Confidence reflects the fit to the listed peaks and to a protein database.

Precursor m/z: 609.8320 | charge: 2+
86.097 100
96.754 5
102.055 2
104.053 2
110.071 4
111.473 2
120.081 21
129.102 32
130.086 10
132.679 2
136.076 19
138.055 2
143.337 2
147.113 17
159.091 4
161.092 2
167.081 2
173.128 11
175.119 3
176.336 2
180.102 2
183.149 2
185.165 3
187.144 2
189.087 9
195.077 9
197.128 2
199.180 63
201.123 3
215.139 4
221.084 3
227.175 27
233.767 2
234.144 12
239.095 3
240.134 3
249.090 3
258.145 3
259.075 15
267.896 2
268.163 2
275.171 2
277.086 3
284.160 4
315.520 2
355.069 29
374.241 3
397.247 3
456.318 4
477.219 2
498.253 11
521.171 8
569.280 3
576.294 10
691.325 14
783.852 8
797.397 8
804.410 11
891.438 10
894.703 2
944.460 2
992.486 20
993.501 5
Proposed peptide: LLTSIDSDVQK, probability 0.99
PTMs: none | Theoretical neutral mass: 1217.6503 Da | Error: -0.7 ppm | Bonds covered: 8 of 10 | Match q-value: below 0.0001 | From protein: EDR1/CTR1/ARMC3-like peptidase-like domain-containing protein (TRIADDRAFT_57401, B3RZC4) | Residues: 159-169 | Precursor neutral mass: 1217.649 Da | Stretches of unproven order: S7-D8
What each peak is:
* 86.097 = Imm-L/I
* 129.102 = y1-H2O
* 130.086 = y1-NH3
* 147.113 = y1
* 161.092 = internal-TS-CO
* 173.128 = internal-SI-CO
* 187.144 = internal-LT-CO
* 189.087 = internal-TS
* 197.128 = internal-LT-H2O
* 199.180 = a2
* 201.123 = internal-SI
* 215.139 = internal-LT
* 227.175 = b2
* 258.145 = y2-NH3
* 275.171 = y2
* 374.241 = y3
* 397.247 = b4-H2O
* 576.294 = y5
* 691.325 = y6
* 804.410 = y7
* 891.438 = y8
* 992.486 = y9

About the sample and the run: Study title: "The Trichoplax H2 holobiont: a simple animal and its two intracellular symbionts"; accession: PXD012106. The sample under study is from Trichoplax sp. H2. Digest: trypsin. MS2 spectra: HCD, acquired on Q Exactive.